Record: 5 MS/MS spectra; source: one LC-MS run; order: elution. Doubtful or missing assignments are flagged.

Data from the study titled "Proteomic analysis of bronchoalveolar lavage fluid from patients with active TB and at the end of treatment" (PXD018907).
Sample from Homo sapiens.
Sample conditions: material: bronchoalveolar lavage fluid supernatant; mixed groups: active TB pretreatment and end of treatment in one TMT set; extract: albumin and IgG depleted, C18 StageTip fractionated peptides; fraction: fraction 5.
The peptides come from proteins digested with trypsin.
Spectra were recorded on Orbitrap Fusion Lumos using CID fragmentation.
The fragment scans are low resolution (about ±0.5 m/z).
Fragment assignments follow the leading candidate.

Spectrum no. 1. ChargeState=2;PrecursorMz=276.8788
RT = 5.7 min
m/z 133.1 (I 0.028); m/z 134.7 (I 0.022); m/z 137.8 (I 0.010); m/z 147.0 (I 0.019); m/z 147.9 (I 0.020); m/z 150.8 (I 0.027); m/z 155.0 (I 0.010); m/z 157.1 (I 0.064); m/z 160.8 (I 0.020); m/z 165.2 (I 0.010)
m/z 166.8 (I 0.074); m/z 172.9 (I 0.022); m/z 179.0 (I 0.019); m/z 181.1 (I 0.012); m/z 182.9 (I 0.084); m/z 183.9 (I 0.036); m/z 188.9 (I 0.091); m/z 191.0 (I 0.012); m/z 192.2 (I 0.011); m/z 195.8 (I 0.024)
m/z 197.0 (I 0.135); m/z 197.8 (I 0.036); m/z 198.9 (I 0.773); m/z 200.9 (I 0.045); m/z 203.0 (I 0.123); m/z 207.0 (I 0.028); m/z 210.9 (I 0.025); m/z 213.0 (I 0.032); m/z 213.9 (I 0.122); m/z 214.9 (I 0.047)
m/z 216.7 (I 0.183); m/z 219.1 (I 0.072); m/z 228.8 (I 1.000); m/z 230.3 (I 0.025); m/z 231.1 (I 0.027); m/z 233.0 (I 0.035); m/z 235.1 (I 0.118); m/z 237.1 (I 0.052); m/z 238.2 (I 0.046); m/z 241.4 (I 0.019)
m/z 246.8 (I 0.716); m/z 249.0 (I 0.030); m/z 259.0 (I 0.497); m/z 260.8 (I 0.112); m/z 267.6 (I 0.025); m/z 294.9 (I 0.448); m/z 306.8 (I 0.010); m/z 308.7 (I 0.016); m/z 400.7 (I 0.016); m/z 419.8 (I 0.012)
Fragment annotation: -
Proposed sequence: no confident match
Observed mass: 551.743 Da

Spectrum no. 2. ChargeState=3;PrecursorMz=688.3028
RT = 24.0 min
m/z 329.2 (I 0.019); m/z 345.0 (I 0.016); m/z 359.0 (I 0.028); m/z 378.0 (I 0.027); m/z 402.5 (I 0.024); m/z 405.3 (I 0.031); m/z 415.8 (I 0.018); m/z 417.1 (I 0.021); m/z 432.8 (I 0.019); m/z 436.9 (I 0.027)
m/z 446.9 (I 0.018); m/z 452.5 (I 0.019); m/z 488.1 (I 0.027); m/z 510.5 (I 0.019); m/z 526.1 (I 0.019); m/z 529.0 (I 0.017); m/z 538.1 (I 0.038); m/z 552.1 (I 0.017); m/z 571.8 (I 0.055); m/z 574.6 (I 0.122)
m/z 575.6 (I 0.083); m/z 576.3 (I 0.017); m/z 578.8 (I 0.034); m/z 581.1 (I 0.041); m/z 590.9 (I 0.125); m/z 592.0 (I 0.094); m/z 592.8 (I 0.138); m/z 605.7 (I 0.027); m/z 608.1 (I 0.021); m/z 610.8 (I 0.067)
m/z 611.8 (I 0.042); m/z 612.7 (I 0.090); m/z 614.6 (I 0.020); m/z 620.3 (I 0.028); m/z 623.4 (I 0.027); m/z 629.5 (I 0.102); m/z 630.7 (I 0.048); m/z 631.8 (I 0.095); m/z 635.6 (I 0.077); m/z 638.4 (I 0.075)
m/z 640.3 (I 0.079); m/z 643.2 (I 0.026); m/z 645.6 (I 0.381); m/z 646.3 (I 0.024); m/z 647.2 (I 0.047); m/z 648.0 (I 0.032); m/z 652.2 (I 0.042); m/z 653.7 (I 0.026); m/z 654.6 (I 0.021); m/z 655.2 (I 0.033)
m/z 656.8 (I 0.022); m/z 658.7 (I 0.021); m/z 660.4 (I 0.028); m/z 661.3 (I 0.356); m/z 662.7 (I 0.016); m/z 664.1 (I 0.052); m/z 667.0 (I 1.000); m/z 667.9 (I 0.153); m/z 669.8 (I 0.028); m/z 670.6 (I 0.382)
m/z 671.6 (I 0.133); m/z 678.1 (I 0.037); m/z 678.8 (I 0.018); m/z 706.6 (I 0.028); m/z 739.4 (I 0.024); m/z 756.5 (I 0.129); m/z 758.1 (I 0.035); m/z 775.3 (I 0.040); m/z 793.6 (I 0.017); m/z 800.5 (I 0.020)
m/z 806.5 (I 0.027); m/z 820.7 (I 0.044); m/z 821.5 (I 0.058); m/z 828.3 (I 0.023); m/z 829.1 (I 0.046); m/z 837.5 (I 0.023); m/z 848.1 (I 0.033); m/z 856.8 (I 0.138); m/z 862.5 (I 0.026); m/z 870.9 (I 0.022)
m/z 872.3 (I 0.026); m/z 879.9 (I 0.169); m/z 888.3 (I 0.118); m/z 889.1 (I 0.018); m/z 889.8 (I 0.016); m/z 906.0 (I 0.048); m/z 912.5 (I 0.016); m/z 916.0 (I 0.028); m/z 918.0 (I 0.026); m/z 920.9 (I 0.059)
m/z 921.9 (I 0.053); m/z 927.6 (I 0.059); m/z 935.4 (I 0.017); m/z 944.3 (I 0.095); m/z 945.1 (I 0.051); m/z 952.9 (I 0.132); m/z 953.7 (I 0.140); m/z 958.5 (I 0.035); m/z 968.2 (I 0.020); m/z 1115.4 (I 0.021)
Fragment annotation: -
Proposed sequence: not identified
Observed mass: 2061.887 Da

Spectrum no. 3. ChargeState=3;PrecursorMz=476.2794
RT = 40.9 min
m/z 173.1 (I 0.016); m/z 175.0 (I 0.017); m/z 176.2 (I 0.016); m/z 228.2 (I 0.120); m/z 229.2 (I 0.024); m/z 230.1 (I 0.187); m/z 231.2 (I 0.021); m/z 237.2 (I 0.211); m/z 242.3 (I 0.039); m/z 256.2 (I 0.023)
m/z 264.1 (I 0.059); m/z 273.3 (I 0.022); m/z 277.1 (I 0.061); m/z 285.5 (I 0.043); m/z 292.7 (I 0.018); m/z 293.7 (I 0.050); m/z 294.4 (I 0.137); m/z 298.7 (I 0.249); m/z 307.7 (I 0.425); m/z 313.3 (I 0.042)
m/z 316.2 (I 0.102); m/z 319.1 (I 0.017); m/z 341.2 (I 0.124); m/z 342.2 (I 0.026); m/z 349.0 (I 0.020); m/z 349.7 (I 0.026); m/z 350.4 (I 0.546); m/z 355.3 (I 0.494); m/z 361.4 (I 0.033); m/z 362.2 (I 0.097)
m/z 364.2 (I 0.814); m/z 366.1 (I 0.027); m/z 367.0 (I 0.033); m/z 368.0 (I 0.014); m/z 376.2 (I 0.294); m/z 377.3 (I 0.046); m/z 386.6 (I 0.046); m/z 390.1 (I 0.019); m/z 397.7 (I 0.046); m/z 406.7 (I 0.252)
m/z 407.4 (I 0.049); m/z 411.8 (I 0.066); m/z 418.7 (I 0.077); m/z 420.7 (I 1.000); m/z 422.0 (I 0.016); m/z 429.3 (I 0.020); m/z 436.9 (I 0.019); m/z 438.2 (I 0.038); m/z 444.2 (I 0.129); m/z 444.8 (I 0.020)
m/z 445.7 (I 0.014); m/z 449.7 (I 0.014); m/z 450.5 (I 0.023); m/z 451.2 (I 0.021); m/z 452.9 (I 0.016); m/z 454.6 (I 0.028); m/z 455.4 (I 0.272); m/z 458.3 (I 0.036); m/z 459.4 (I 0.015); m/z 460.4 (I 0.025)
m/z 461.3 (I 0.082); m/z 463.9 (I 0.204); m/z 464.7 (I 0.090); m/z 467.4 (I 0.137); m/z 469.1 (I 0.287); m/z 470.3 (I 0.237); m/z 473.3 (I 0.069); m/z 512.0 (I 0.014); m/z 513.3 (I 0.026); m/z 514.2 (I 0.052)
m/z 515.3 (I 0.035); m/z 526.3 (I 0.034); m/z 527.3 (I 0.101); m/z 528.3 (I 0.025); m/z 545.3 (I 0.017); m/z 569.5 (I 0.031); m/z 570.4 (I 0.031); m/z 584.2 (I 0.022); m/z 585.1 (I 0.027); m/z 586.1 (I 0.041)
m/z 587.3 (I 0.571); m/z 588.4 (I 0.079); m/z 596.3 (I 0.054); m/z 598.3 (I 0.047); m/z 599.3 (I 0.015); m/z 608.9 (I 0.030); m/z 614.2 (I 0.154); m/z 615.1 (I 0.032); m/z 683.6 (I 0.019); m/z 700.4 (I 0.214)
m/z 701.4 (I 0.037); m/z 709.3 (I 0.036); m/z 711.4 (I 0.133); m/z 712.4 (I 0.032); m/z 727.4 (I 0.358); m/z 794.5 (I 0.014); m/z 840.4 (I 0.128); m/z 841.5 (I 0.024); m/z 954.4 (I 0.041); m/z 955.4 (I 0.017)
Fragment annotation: -
Proposed sequence: no reliable match
Observed mass: 1425.816 Da

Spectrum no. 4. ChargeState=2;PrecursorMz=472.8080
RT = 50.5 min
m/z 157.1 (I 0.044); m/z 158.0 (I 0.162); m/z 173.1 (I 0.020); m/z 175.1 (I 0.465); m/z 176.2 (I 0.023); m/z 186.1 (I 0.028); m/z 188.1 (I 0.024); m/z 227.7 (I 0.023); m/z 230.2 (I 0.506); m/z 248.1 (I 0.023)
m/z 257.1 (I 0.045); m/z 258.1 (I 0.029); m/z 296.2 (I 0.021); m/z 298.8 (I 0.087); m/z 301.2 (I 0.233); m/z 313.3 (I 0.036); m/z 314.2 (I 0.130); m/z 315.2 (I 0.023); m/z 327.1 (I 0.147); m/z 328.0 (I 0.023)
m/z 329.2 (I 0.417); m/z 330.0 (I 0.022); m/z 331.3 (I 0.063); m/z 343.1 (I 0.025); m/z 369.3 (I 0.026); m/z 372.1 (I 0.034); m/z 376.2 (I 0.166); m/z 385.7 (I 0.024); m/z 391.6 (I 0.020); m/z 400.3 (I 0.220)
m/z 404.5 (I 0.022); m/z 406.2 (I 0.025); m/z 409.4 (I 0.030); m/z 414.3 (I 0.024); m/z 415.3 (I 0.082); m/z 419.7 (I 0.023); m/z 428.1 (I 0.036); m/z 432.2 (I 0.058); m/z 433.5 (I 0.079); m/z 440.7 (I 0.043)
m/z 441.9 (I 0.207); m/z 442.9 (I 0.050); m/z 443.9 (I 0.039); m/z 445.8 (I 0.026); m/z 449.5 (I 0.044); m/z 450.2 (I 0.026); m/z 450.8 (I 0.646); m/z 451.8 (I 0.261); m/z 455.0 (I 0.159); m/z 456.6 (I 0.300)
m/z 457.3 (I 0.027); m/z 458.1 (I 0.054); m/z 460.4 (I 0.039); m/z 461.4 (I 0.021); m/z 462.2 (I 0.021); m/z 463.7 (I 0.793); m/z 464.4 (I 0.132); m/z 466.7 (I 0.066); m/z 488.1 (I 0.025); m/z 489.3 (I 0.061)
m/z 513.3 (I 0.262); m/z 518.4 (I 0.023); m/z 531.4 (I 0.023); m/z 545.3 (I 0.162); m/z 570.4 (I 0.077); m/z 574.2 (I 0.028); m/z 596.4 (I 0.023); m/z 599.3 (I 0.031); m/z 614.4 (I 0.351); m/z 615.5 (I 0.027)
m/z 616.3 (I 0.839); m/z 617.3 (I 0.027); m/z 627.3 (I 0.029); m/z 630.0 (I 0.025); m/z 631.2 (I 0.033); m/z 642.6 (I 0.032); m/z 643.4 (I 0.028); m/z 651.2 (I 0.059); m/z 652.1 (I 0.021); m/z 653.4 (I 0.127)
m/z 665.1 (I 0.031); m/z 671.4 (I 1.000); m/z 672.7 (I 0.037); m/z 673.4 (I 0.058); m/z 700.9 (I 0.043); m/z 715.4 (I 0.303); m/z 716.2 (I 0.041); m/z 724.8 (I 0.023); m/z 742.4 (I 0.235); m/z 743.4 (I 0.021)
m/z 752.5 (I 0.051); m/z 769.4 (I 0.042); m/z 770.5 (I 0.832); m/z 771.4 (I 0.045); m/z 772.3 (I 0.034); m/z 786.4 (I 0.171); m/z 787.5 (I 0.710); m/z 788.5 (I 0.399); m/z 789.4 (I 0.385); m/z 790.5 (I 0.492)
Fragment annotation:
m/z 175.1: y1
m/z 331.3: y3
m/z 432.2: y4
m/z 545.3: y5
m/z 616.3: y6
m/z 329.2: b1
m/z 400.3: b2
m/z 513.3: b3
m/z 614.4: b4
m/z 671.4: b5
m/z 770.5: b6
m/z 157.1: y1-H2O
m/z 158.0: y1-NH3
m/z 257.1: y2-NH3
m/z 314.2: y3-NH3
m/z 415.3: y4-NH3
m/z 599.3: y6-NH3
m/z 596.4: b4-H2O
m/z 653.4: b5-H2O
m/z 752.5: b6-H2O
m/z 301.2: a1
m/z 742.4: a6
m/z 463.7: precursor-H2O++
m/z 615.5: b4 isotope
m/z 617.3: y6 isotope
m/z 771.4: b6 isotope
Proposed sequence: [TMT6plex]-VALTGVR
Est. probability: 0.85
Other contenders: another sequence or form, probability 0.15
Formula: C39[13C]4H78N11[15N]O11
Explained intensity: 49%
Observed mass: 943.601 Da

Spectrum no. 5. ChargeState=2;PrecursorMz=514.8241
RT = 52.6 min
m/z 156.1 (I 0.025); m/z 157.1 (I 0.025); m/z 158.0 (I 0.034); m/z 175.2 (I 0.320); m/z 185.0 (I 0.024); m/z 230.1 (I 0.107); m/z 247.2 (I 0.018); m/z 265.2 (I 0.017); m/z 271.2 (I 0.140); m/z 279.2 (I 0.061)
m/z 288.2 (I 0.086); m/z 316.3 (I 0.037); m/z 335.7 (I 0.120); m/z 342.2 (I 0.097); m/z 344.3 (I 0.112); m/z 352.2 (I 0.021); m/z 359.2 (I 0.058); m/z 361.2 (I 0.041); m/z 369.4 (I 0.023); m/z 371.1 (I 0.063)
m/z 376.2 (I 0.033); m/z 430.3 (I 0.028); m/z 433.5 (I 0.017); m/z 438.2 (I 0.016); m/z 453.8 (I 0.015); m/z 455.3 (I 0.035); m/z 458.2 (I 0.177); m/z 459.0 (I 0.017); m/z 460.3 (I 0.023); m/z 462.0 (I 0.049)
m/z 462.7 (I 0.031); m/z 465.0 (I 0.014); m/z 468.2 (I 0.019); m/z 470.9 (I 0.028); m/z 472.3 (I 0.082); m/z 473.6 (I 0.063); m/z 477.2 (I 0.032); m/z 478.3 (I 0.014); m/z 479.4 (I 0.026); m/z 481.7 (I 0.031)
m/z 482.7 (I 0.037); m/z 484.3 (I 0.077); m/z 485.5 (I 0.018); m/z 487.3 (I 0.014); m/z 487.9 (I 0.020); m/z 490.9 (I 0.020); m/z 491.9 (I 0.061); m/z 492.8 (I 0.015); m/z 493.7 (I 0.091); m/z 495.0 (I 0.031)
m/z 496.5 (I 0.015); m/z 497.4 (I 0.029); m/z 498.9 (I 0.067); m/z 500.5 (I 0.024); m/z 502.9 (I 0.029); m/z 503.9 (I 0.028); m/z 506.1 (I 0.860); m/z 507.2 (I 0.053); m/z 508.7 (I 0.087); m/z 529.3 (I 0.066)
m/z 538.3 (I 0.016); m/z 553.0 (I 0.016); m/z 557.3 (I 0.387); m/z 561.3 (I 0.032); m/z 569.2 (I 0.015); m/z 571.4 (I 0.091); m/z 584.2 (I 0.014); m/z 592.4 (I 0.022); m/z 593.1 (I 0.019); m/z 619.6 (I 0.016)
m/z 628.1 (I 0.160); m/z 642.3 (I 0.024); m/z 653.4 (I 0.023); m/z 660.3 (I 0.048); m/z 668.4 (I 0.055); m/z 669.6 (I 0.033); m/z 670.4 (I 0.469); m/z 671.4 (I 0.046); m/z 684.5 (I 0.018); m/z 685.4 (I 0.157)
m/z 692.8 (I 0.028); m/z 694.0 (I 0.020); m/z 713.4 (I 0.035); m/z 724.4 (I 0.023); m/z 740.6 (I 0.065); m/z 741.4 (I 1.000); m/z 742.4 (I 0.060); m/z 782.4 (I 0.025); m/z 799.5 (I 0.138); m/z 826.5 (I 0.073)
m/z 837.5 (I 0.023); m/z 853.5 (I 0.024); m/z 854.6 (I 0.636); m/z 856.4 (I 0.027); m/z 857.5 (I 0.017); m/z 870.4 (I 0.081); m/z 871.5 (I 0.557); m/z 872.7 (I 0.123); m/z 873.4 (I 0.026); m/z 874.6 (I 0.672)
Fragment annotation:
m/z 175.2: y1
m/z 288.2: y2
m/z 359.2: y3
m/z 472.3: y4
m/z 571.4: y5
m/z 685.4: y6
m/z 344.3: b1
m/z 458.2: b2
m/z 557.3: b3
m/z 670.4: b4
m/z 741.4: b5
m/z 854.6: b6
m/z 157.1: y1-H2O
m/z 271.2: y2-NH3
m/z 342.2: y3-NH3
m/z 455.3: y4-NH3
m/z 668.4: y6-NH3
m/z 653.4: b4-NH3
m/z 724.4: b5-NH3
m/z 837.5: b6-NH3
m/z 316.3: a1
m/z 529.3: a3
m/z 826.5: a6
m/z 506.1: precursor-H2O++
m/z 459.0: b2 isotope
m/z 671.4: b4 isotope
m/z 742.4: b5 isotope
Proposed sequence: [TMT6plex]-NNVLAIR
Est. probability: 0.90
Formula: C42[13C]4H82N13[15N]O12
Explained intensity: 56%
Observed mass: 1027.634 Da